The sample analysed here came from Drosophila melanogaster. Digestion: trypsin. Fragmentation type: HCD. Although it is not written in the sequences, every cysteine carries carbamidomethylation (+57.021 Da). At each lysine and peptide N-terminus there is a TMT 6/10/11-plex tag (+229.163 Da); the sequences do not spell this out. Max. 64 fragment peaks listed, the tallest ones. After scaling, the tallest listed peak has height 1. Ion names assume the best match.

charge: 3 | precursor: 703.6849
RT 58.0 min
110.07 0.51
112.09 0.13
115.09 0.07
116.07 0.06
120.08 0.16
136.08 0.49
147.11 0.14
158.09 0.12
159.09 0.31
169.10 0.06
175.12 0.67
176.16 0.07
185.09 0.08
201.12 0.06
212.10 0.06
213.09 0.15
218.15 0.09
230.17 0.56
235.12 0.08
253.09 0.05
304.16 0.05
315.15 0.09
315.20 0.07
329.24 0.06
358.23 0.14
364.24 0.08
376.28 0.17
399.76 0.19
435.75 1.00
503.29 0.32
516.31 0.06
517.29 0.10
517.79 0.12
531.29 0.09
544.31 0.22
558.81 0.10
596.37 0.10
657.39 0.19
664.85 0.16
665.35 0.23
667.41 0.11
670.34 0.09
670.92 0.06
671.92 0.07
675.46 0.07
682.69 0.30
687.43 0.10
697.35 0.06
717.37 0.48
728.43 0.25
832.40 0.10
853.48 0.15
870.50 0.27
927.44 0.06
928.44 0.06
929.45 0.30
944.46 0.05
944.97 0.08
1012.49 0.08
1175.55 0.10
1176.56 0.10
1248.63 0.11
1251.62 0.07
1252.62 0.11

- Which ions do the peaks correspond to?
  y1 +R 175.12, y2 +E 304.16, y4 +QV 531.29, y5 +W 717.37, y6 +D 832.40, y7 +P 929.45, b1 +V 329.24, b6 870.50, b6^2 435.75, b7^2 +Y 517.29, y1-NH3 158.09, y8-CH4SO 1012.49, y9-CH4SO 1175.55, b3-NH3 596.37, b4-NH3 667.41, b6-NH3 853.48, int PD-CO 185.09, int PD 213.09, int WQ 315.15, immonium R-NH3 112.09, immonium Y 136.08, immonium W 159.09, cleaved tag 230.17, y9-CH4SO 13C 1176.56

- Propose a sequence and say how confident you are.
  VRQAADYM[Oxidation]PDWQVER
Match probability: 99%

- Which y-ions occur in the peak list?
  y1, y2, y4, y5, y6 and y7.

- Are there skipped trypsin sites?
  Missed cleavages: 1; C-terminal to R2.

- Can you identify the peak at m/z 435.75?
  For m/z 435.75, the assignment is b6^2: the first 6 residues (VRQAAD), charge 2+.

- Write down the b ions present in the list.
  b1, b6 and b7.